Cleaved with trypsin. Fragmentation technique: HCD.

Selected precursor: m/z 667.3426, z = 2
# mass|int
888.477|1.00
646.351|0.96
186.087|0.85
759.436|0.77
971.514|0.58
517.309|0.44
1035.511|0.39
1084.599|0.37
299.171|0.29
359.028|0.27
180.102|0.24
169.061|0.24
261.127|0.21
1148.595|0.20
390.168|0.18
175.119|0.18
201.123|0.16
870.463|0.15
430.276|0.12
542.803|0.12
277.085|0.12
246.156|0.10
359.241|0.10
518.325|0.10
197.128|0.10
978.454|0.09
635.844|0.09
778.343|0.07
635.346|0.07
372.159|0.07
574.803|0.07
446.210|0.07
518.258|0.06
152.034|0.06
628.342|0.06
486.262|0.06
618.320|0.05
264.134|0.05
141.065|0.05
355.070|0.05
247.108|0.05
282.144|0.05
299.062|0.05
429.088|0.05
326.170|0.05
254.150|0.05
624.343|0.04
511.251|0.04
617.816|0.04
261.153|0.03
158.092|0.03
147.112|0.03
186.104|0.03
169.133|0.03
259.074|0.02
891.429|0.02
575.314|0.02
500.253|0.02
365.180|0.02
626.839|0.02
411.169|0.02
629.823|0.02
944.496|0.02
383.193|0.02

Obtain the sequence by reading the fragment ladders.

Taking the precursor at m/z 667.3426 with its charge of 2+, we get a neutral mass of 1332.671 Da.

Starting from water plus a proton (19.018), the y series reads from the C-terminus:
y1 175.119: +156.101 = R
y2 246.156: +71.037 = A
y3 359.241: +113.085 = L/I
y4 430.276: +71.035 = A
y5 517.309: +87.033 = S
y6 646.351: +129.042 = E
y7 759.436: +113.085 = L/I
y8 888.477: +129.041 = E
y9 1035.511: +147.034 = M(+15.99)
y10 1148.595: +113.084 = L/I
MH+ exceeds the last y ion by 185.08, corresponding to a gap that may be A + N, or G + Q (this step gives no order)

b ladder (N-terminus first), start = proton (1.007):
b2 186.087: +185.080 = a gap that may be A + N, or G + Q (this step gives no order)
b3 299.171: +113.084 = L/I
b4 446.210: +147.039 = M(+15.99)

So far the sequence reads [185.080 Da]LM(ox)ELESALAR, with masses in place of the unread parts. L stands for leucine or isoleucine, which have the same mass.

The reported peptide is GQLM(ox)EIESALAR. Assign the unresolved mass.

GQ weighs 185.080, for the gap of 185.080.
Whole peptide: calculated 1332.671 Da, measured 1332.671.

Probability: 99%
What each peak is: y1 = 175.119, y2 = 246.156, y3 = 359.241, y4 = 430.276, y5 = 517.309, y6 = 646.351, y7 = 759.436, y8 = 888.477, y9 = 1035.511, y9 2+ = 518.258, y10 = 1148.595, y10 2+ = 574.803, b2 = 186.087, b3 = 299.171, b4 = 446.210, y6-H2O = 628.342, y8-H2O = 870.463, y9-CH4SO = 971.514, y9-CH4SO 2+ = 486.262, y10-CH4SO = 1084.599, y10-CH4SO 2+ = 542.803, y11-H2O 2+ = 629.823, b2-NH3 = 169.061, b3-NH3 = 282.144, b5-CH4SO = 511.251, a2 = 158.092, parent-CH4SO 2+ = 635.346, internal M(ox)E-H2O = 259.074, internal LM(ox) = 261.127, internal M(ox)E = 277.085, internal LM(ox)E-H2O = 372.159, internal LM(ox)E = 390.168, parent-CH4SO 2+ iso1 = 635.844